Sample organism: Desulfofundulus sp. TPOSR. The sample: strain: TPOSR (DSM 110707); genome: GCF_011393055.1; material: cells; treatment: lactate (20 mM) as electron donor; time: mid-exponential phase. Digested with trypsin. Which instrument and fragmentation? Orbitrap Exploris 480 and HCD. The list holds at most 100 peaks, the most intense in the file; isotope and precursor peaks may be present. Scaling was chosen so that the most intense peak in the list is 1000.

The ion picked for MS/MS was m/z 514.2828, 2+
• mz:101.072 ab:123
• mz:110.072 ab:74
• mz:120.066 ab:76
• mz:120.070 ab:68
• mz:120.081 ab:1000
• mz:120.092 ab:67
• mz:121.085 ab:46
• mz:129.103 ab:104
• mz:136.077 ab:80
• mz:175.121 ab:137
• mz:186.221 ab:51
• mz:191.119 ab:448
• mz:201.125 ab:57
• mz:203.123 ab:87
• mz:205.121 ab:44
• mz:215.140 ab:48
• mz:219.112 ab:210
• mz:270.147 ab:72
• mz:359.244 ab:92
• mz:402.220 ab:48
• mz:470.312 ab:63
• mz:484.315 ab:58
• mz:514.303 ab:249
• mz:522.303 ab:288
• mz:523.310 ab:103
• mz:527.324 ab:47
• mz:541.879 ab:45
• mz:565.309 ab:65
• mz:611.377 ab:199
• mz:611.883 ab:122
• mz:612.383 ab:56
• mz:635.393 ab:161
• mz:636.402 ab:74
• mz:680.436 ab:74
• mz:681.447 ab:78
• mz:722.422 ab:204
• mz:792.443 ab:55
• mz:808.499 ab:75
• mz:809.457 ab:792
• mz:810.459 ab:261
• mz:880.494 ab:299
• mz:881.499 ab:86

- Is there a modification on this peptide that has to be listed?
  No modification to report.

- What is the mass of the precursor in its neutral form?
  Subtract 1.00728 from the m/z and multiply the result by 2: 1026.551 Da.

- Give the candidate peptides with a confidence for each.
  FASSLYALR
Confidence in the match: 0.99
Other possibilities: none close

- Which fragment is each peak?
  F immonium 120.08, y7 809.46, a2 191.12, y8 880.49, y4 522.30, y7 13C 810.46, b2 219.11, y6 722.42, y5 635.39, y1 175.12, y4 13C 523.31, y3 359.24, y8 13C 881.50, Y immonium 136.08, y5 13C 636.40, SL internal 201.13, y7-NH3 792.44, F immonium 13C 121.09

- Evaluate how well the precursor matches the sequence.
  The m/z calculates to 514.2822, so the error is +1.2 ppm.